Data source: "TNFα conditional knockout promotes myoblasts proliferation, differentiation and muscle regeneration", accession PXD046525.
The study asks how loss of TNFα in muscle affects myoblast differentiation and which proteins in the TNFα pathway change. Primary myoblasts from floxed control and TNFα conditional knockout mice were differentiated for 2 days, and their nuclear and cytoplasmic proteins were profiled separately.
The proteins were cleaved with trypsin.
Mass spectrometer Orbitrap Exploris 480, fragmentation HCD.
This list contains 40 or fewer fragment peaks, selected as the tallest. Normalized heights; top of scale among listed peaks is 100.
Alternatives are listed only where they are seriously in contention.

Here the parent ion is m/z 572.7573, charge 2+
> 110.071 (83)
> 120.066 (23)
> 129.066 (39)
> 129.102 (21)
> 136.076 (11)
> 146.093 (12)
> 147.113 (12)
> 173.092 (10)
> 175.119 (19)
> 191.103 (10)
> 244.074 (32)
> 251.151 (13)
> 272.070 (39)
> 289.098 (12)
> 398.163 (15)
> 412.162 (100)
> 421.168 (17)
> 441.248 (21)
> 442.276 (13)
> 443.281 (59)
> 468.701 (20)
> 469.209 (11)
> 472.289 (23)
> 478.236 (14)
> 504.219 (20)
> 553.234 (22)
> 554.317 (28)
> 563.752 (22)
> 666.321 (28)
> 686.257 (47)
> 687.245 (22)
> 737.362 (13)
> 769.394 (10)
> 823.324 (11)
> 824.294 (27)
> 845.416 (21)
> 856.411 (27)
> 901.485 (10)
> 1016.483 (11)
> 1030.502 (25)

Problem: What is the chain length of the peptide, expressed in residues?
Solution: A total of 10 residues.

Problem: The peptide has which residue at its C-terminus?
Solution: Threonine, T.

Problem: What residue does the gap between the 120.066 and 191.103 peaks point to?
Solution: Gap of 71.037 observed, consistent with residue mass 71.037 for alanine (A).

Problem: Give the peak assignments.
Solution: 110.071 [Imm-H] | 120.066 [y1] | 173.092 [y2-H2O] | 191.103 [y2] | 251.151 [internal-HI] | 272.070 [b2-NH3] | 289.098 [b2] | 412.162 [b7-H2O²⁺] | 421.168 [b7²⁺] | 441.248 [y4] | 468.701 [b8-H2O²⁺] | 504.219 [b9-H2O²⁺] | 563.752 [precursor-H2O²⁺] | 686.257 [b6-H2O] | 687.245 [b6-NH3] | 769.394 [y7] | 823.324 [b7-H2O] | 824.294 [b7-NH3] | 856.411 [y8]

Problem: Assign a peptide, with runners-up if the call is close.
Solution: QC[Carbamidomethyl]SDNVHIAT
Posterior probability: 0.99
Other possibilities: none